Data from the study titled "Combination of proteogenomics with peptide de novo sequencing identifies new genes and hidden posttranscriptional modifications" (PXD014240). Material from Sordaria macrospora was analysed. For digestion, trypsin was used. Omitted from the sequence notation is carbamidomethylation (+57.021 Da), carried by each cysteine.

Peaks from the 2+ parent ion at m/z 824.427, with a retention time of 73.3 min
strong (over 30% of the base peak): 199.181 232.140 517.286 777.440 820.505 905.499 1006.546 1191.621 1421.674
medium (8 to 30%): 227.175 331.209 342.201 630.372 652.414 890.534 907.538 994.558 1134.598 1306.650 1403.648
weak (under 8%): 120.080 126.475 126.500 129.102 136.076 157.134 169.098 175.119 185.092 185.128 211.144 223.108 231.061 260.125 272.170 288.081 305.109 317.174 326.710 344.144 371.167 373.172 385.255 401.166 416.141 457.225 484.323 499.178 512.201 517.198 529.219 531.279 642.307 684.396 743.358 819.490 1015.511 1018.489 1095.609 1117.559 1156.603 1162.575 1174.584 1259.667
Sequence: LIDDGQTQFLWVGR
ID confidence: very high
Elemental formula: C75H114N20O22
Monoisotopic mass: 1646.8417 Da
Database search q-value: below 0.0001
Protein match: Protein transport protein SEC24 (SMACR_03493, A0A8S8ZGI0)
Residues: 828-841
Organism: Sordaria macrospora
Residues whose order the peaks leave open: none
Peak annotations: 175.119 = y1 | 232.140 = y2 | 331.209 = y3 | 517.286 = y4 | 630.372 = y5 | 777.440 = y6 | 905.499 = y7 | 1006.546 = y8 | 1134.598 = y9 | 1191.621 = y10 | 1306.650 = y11 | 1421.674 = y12 | 227.175 = b2 | 342.201 = b3 | 457.225 = b4 | 642.307 = b6 | 743.358 = b7 | 1018.489 = b9 | 199.181 = a2 | 231.061 = int DD | 288.081 = int DDG | 344.144 = int IDD | 401.166 = int IDDG | 416.141 = int DDGQ | 120.080 = immonium F